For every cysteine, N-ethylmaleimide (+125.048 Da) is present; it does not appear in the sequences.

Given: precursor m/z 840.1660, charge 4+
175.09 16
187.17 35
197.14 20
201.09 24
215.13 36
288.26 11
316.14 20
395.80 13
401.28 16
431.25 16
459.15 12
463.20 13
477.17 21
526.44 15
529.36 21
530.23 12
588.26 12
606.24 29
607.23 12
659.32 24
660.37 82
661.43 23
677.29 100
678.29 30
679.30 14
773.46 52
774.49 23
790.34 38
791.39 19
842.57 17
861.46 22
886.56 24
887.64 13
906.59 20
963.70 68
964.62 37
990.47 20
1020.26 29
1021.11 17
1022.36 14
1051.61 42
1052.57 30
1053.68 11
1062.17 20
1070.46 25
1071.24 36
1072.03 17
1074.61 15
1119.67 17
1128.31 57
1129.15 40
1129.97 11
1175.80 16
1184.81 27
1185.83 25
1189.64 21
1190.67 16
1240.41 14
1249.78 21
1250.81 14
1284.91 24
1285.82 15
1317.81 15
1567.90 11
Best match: [+42.0106]-TAFDEAIAELDTLNEDSYKDSTLIMQLLR
Est. probability: 80%
Measured neutral mass: 3356.635 Da
Fragment annotation: 677.29 = b6 | 660.37 = y5 | 963.70 = y16++ | 1128.31 = y19++ | 773.46 = y6 | 790.34 = b7 | 215.13 = b2 | 187.17 = a2 | 678.29 = b6 isotope | 606.24 = b5 | 1020.26 = y17++ | 1184.81 = y20++ | 1070.46 = y18++ | 1284.91 = y22++ | 659.32 = b6-H2O or y11++ | 886.56 = y7 | 661.43 = y5 isotope | 774.49 = y6 isotope | 861.46 = b8 | 1189.64 = y10 | 477.17 = b4 | 529.36 = y4 | 990.47 = b9 | 197.14 = b2-H2O | 906.59 = y15++ | 791.39 = b7 isotope | 1175.80 = y20-H2O++ | 1190.67 = y10 isotope | 175.09 = y1 | 401.28 = y3 | 1317.81 = y11 | 1074.61 = y9 | 395.80 = b7++ | 887.64 = y7 isotope | 588.26 = b5-H2O | 459.15 = b4-H2O | 607.23 = b5 isotope | 288.26 = y2 | 1567.90 = y13

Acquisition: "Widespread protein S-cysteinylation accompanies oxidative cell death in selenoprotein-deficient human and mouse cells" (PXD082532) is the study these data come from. The study's record names Homo sapiens and Mus musculus. Sample details: extract: in-gel tryptic digest. Enzyme used for proteolysis: trypsin. Spectra were recorded on Orbitrap Fusion Lumos using HCD fragmentation. The fragment scans are low resolution (about ±0.5 m/z).